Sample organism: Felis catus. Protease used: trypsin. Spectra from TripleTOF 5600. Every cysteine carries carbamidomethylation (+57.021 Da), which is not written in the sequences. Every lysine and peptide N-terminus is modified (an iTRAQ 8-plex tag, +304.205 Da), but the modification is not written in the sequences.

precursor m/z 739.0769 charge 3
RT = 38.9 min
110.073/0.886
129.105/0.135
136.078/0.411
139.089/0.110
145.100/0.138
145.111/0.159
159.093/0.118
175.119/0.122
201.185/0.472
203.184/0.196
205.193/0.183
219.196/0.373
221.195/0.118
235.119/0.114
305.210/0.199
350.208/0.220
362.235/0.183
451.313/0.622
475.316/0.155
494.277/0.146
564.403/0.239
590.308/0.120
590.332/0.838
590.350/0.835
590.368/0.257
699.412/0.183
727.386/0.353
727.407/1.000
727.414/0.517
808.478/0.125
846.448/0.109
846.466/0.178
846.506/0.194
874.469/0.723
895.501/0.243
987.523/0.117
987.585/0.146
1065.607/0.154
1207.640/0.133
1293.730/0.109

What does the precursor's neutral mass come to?
The calculation (m/z − 1.00728) × 3 returns 2214.209 Da.

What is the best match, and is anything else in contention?
GLDHFLYGLSDELK
Certainty: 0.99

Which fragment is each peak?
* 451.313 = y1
* 564.403 = y2
* 808.478 = y4
* 895.501 = y5
* 1065.607 = y7
* 362.235 = b1
* 475.316 = b2
* 590.350 = b3
* 727.407 = b4
* 874.469 = b5
* 494.277 = b6++
* 1207.640 = b8
* 699.412 = a4
* 110.073 = imm. H
* 136.078 = imm. Y
* 305.210 = intact tag

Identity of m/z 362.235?
Ion b1 is the peak at m/z 362.235: the first residue (G), charge 1+.

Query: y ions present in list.
y1, y2, y4, y5 and y7.

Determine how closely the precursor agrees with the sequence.
We calculate m/z 739.0788, so the error is -2.6 ppm.

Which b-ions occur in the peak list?
b1, b2, b3, b4, b5, b6 and b8.